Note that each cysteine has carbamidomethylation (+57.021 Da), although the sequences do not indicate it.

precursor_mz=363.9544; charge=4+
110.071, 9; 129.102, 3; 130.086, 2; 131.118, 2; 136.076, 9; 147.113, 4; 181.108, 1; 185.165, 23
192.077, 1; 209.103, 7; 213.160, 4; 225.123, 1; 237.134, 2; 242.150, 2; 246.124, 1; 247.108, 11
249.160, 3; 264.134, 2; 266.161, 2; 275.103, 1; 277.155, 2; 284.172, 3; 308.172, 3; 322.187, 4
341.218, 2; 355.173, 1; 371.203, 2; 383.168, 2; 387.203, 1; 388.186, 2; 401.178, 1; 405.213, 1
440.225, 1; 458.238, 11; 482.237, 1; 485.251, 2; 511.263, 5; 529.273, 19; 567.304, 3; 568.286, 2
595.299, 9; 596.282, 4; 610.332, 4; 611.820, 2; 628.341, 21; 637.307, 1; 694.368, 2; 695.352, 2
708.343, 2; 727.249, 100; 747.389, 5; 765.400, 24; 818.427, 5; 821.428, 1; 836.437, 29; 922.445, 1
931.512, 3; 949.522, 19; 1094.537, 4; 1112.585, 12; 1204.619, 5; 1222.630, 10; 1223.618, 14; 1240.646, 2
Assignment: VIQYLAHVASSHK (99%)
Modified residues: none
Formula: C66H105N19O18
Monoisotopic mass: 1451.7885 Da
Precursor mass error: -0.0 ppm
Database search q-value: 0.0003
Residues whose order the peaks leave open: V1-I2
Peak annotations:
110.071, 9 "immonium H"; 129.102, 3 "y1-H2O"; 130.086, 2 "y1-NH3"; 131.118, 2 "?"; 136.076, 9 "immonium Y"; 147.113, 4 "y1"; 181.108, 1 "int(AH-CO)"; 185.165, 23 "a2"
192.077, 1 "?"; 209.103, 7 "int(AH)"; 213.160, 4 "b2"; 225.123, 1 "?"; 237.134, 2 "int(HV)"; 242.150, 2 "int(IQ)"; 246.124, 1 "?"; 247.108, 11 "?"
249.160, 3 "int(YL-CO)"; 264.134, 2 "?"; 266.161, 2 "y2-H2O"; 275.103, 1 "?"; 277.155, 2 "int(YL)"; 284.172, 3 "y2"; 308.172, 3 "int(AHV)"; 322.187, 4 "int(LAH)"
341.218, 2 "b3"; 355.173, 1 "?"; 371.203, 2 "y3"; 383.168, 2 "int(ASSH)"; 387.203, 1 "?"; 388.186, 2 "?"; 401.178, 1 "?"; 405.213, 1 "int(IQY)"
440.225, 1 "y4-H2O"; 458.238, 11 "y4"; 482.237, 1 "?"; 485.251, 2 "int(YLAH)"; 511.263, 5 "y5-H2O"; 529.273, 19 "y5"; 567.304, 3 "?"; 568.286, 2 "?"
595.299, 9 "?"; 596.282, 4 "?"; 610.332, 4 "y6-H2O"; 611.820, 2 "y11-H2O++"; 628.341, 21 "y6"; 637.307, 1 "?"; 694.368, 2 "?"; 695.352, 2 "?"
708.343, 2 "?"; 727.249, 100 "?"; 747.389, 5 "y7-H2O"; 765.400, 24 "y7"; 818.427, 5 "y8-H2O"; 821.428, 1 "?"; 836.437, 29 "y8"; 922.445, 1 "?"
931.512, 3 "y9-H2O"; 949.522, 19 "y9"; 1094.537, 4 "?"; 1112.585, 12 "y10"; 1204.619, 5 "?"; 1222.630, 10 "y11-H2O"; 1223.618, 14 "y11-NH3"; 1240.646, 2 "y11"

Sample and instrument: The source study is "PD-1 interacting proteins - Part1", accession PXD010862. The sample analysed here came from Mus musculus. Conditions of this sample: material: CD4+ effector T cells; extract: Strep-Tactin affinity purification of PD-1 complexes. The protease used was trypsin. MS/MS acquired on Orbitrap Fusion Lumos. These are deconvoluted peaks, so an ion of higher charge, the precursor included, can appear at its 1+ m/z.